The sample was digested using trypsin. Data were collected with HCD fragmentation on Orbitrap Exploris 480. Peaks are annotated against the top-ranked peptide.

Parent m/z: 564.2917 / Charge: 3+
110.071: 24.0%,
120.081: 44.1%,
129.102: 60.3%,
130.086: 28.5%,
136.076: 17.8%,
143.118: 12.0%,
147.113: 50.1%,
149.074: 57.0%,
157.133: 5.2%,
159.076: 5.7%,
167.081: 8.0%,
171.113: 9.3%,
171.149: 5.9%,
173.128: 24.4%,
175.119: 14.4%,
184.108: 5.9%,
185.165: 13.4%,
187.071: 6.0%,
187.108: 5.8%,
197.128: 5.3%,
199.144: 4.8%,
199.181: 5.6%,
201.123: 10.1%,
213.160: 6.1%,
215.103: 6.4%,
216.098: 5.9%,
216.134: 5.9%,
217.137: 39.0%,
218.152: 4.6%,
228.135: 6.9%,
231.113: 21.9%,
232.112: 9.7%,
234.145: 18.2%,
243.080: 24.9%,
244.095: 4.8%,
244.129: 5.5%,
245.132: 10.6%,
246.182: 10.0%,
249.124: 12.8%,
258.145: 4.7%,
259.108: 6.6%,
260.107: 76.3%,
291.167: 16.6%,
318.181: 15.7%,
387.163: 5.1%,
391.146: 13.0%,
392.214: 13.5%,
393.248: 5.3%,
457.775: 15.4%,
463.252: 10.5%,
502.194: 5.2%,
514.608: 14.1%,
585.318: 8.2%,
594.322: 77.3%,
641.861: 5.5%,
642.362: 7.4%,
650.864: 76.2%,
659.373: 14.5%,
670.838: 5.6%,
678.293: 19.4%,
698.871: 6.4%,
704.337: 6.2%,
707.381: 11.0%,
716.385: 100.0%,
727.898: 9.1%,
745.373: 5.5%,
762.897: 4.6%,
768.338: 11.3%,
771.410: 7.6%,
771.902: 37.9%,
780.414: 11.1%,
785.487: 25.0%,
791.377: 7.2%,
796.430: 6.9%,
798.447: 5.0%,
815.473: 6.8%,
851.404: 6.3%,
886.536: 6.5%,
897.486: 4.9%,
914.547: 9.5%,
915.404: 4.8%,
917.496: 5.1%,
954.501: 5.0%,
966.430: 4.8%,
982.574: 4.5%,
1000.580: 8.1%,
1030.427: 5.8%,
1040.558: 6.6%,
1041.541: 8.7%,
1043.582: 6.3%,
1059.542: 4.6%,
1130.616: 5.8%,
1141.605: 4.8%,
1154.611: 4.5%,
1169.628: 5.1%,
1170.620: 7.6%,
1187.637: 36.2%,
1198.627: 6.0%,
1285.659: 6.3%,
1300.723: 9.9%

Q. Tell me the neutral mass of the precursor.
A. It is 1689.853 Da, since (m/z − 1.00728) × 3 gives that value.

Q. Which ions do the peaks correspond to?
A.
129.102: y(1)-H2O
130.086: y(1)-NH3
143.118: int LG-CO
147.113: y(1)
159.076: int TG
171.113: int LG
197.128: int PV
216.134: y(2)-H2O
217.137: int ML-CO
232.112: a(2)
234.145: y(2)
243.080: b(2)-NH3
245.132: int ML
258.145: int LGS
260.107: b(2)
291.167: y(3)
391.146: b(3)
392.214: y(4)
457.775: y(9)^2
463.252: y(5)
585.318: y(12)-H2O^2
594.322: y(12)^2
641.861: y(13)-H2O^2
642.362: y(13)-H2O^2+i
650.864: y(13)^2
659.373: y(7)
707.381: y(14)-H2O^2
716.385: y(14)^2
771.410: y(15)-H2O^2
771.902: y(15)-NH3^2
780.414: y(15)^2
798.447: y(8)-NH3
815.473: y(8)
914.547: y(9)
1043.582: y(10)
1130.616: y(11)
1169.628: y(12)-H2O
1170.620: y(12)-NH3
1187.637: y(12)
1300.723: y(13)

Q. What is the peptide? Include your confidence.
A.
1. MQMLGSEVRPVATGSK, probability 99%